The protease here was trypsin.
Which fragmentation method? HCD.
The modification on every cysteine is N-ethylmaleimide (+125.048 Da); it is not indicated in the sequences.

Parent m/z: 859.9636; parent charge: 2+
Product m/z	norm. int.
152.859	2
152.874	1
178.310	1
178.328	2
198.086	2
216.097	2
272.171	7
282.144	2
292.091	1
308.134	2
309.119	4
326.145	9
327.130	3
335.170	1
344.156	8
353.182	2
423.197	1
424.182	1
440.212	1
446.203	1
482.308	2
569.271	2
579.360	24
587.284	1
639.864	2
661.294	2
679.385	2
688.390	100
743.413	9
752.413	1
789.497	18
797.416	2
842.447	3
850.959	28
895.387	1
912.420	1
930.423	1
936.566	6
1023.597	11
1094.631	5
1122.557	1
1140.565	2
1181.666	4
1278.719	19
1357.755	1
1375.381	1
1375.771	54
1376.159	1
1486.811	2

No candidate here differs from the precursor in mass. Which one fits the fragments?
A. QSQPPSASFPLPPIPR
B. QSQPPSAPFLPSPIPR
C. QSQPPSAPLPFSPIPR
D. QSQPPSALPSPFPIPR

A, sequence QSQPPSASFPLPPIPR.

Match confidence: very high
Peaks accounted for: 272.171 = y2; 482.308 = y4; 579.360 = y5; 789.497 = y7; 936.566 = y8; 1023.597 = y9; 1094.631 = y10; 1181.666 = y11; 1278.719 = y12; 639.864 = y12^2+; 1375.771 = y13; 688.390 = y13^2+; 752.413 = y14^2+; 216.097 = b2; 344.156 = b3; 930.423 = b9; 1140.565 = b11; 1357.755 = y13-H2O; 679.385 = y13-H2O^2+; 1486.811 = y14-NH3; 743.413 = y14-H2O^2+; 198.086 = b2-H2O; 326.145 = b3-H2O; 327.130 = b3-NH3; 423.197 = b4-H2O; 424.182 = b4-NH3; 912.420 = b9-H2O; 1122.557 = b11-H2O; 850.959 = p-H2O^2+; 282.144 = PPS internal; 353.182 = PPSA internal; 440.212 = PPSAS internal; 587.284 = PPSASF internal